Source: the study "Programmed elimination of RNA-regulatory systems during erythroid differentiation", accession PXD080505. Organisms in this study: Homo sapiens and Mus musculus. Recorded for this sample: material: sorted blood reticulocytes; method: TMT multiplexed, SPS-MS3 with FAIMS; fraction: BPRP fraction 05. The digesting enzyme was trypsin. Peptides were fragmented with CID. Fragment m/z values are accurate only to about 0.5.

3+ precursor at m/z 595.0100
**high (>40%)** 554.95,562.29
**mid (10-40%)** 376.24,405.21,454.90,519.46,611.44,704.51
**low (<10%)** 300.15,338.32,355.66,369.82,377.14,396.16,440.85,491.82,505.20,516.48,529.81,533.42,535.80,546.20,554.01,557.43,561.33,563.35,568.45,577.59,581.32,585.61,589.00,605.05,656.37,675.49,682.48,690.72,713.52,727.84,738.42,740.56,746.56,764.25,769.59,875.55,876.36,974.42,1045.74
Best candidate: [+229.1629]-LEEHAVEALWK[+229.1629] (99%)
Chemical formula: C77[13C]8H133N17[15N]2O22
Calculated mass: 1782.0082 Da
Error: +0.0 ppm
Bond coverage: 7 of 10
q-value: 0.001
Source protein: Tuberin (Tsc2, Q61037)
Order taken from the database: L1-H4
Ion assignments:
  554.95 b_8++
  562.29 y_2
  611.44 b_9++
  519.46 b_7++
  376.24 y_1
  454.90 b_6++
  704.51 b_10++
  405.21 b_5++
  675.49 y_3
  563.35 y_2 isotope
  875.55 y_5
  746.56 y_4
  369.82 b_4++
  396.16 b_5-H2O++
  974.42 y_6
  377.14 y_1 isotope
  876.36 y_5 isotope